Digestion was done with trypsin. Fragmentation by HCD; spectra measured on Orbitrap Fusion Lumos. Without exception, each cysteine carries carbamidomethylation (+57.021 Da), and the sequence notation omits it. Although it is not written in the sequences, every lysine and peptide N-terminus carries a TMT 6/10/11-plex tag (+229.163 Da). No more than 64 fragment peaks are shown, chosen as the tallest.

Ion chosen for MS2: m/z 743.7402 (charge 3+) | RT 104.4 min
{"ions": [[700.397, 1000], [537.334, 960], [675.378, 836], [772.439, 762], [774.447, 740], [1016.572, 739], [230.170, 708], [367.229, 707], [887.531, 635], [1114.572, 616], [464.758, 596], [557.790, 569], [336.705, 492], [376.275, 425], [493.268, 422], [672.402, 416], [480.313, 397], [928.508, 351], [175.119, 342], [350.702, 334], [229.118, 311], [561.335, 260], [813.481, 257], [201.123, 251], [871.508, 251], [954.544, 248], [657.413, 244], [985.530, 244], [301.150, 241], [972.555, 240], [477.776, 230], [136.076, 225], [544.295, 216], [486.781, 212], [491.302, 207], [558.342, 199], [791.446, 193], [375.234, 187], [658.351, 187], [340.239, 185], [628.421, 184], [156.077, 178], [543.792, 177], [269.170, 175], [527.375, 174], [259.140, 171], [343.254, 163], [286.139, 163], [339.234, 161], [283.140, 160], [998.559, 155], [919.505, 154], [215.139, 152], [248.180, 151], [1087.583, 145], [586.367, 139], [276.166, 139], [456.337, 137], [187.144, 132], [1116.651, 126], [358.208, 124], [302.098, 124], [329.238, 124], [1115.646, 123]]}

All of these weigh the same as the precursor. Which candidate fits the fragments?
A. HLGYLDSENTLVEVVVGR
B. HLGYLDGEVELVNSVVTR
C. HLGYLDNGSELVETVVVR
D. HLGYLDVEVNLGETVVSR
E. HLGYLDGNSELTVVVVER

B: HLGYLDGEVELVNSVVTR. b and y ion matches: 10 for A, 22 for B, 10 for C, 11 for D and 12 for E.

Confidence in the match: 99%
Fragment ions: 175.119 (y1), 276.166 (y2), 375.234 (y3), 561.335 (y5), 675.378 (y6), 774.447 (y7), 887.531 (y8), 1016.572 (y9), 1115.646 (y10), 367.229 (b1), 480.313 (b2), 537.334 (b3), 269.170 (b3²⁺), 700.397 (b4), 350.702 (b4²⁺), 813.481 (b5), 928.508 (b6), 464.758 (b6²⁺), 985.530 (b7), 493.268 (b7²⁺), 1114.572 (b8), 557.790 (b8²⁺), 259.140 (y2-NH3), 358.208 (y3-NH3), 658.351 (y6-NH3), 998.559 (y9-H2O), 339.234 (a1), 672.402 (a4), 201.123 (int VT), 229.118 (int LD), 283.140 (int VNS-H2O), 286.139 (int LDG), 301.150 (int VNS), 302.098 (int DGE), 136.076 (immonium Y), 230.170 (intact tag), 1116.651 (y10 iso1)